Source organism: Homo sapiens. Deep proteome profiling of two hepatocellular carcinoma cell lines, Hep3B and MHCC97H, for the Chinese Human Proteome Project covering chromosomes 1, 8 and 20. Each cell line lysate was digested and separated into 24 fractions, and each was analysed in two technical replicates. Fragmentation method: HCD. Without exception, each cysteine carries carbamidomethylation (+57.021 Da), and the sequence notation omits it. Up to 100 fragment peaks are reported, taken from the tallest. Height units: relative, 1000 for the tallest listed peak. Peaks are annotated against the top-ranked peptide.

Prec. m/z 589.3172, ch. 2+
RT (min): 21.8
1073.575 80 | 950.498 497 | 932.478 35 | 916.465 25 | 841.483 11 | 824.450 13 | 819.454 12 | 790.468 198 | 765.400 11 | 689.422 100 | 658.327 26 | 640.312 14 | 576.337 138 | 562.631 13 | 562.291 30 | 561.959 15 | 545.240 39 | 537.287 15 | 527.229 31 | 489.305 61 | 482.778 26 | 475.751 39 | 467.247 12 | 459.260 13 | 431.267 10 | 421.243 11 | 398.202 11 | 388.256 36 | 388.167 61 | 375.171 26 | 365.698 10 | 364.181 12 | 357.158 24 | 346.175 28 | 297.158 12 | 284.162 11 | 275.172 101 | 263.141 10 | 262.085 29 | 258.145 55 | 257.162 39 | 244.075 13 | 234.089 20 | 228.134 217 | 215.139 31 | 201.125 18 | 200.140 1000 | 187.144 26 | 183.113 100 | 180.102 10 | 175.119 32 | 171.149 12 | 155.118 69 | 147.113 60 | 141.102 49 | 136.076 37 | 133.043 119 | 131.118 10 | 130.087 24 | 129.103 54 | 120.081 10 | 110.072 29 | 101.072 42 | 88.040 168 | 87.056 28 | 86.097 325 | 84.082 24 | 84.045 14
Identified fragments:
ion	m/z
y(1)	147.113
y(2)	275.172
y(3)	388.256
y(4)	489.305
y(5)	576.337
y(6)	689.422
y(7)	790.468
y(8)	950.498
y(8)²⁺	475.751
b(2)	228.134
b(3)	388.167
y(1)-H2O	129.103
y(1)-NH3	130.087
y(2)-H2O	257.162
y(2)-NH3	258.145
a(1)	87.056
a(2)	200.140
int(LS-H2O)	183.113
int(TL-CO)	187.144
int(LS)	201.125
int(TL)	215.139
int(CT-CO)	234.089
int(CT-H2O)	244.075
int(CT)	262.085
int(ICT-H2O)	357.158
int(ICT)	375.171
immonium Q-NH3	84.045
immonium K-NH3	84.082
immonium L/I	86.097
immonium Q	101.072
immonium C(cam)	133.043
Match: NICTLSTIQK
Reliability: 99%
Formula: C49H88N14O17S; Precursor error: +2.2 ppm; Explained intensity: 79%; Source protein: WD repeat domain phosphoinositide-interacting protein 1 (WIPI1, Q5MNZ9); Location: 316-325; Organism: Homo sapiens; Observed mass: 1176.620 Da; Stretches of unproven order: N1-I2